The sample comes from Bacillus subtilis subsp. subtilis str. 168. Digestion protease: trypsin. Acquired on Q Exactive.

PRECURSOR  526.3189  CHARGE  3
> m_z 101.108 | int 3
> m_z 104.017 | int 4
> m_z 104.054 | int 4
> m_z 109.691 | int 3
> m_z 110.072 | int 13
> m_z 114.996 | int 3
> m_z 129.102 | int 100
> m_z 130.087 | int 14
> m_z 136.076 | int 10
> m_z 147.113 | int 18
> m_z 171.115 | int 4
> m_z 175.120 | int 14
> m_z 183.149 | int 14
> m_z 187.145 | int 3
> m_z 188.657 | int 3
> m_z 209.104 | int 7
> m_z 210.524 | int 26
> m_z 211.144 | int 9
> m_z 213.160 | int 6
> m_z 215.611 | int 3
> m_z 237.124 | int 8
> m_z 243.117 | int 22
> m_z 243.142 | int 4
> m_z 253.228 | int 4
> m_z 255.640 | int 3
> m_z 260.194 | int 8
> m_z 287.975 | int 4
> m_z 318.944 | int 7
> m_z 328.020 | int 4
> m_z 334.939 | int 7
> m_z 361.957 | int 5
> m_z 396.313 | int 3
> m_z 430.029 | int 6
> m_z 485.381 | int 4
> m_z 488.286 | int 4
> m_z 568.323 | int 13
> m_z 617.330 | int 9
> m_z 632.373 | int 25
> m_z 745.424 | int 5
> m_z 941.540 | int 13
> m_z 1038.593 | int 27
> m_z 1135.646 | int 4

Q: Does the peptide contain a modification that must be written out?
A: Negative.

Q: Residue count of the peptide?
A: A total of 14 residues.

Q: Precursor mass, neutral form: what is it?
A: 1575.935 Da, found by subtracting 1.00728 from the m/z and multiplying the difference by 3.

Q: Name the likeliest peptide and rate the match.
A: KVLTPPPVKEEALR
Estimated probability: 99%

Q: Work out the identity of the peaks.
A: 175.120 = y1 | 488.286 = y4 | 617.330 = y5 | 745.424 = y6 | 941.540 = y8 | 1038.593 = y9 | 1135.646 = y10 | 568.323 = y10(2+) | 211.144 = b2-17 | 101.108 = a1